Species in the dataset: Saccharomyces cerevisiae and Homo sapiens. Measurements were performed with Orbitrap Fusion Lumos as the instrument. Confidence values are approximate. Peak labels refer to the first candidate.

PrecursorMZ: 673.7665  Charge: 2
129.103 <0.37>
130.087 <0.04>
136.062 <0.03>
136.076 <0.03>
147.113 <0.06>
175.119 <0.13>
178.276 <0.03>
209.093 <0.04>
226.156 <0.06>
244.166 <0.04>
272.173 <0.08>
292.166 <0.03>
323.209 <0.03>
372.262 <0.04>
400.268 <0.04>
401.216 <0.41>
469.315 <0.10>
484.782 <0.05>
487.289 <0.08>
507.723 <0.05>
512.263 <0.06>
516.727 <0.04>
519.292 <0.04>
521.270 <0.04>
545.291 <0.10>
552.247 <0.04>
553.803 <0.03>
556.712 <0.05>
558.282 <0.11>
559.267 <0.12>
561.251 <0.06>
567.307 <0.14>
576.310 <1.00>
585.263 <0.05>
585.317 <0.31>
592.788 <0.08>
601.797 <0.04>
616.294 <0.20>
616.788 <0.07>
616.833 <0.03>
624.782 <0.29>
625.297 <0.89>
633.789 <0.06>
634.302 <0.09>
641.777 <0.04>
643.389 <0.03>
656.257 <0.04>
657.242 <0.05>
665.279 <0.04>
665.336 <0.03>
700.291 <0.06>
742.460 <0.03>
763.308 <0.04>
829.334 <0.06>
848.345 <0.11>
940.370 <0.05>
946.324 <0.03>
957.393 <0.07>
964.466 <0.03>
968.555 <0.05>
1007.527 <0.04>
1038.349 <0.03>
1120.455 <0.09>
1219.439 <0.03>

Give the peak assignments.
175.119 y1; 401.216 y3; 292.166 b2; 946.324 b7; 585.263 y5-H3PO4; 700.291 y6-H3PO4; 829.334 y7-H3PO4; 957.393 y8-H3PO4; 1038.349 y8-NH3; 1120.455 y9-H3PO4; 848.345 b7-H3PO4; 624.782 prec-H3PO4²⁺; 665.279 prec-NH3²⁺; 136.076 immonium Y

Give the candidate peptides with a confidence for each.
KYQEDS(+79.97)DPER - very strong, 99%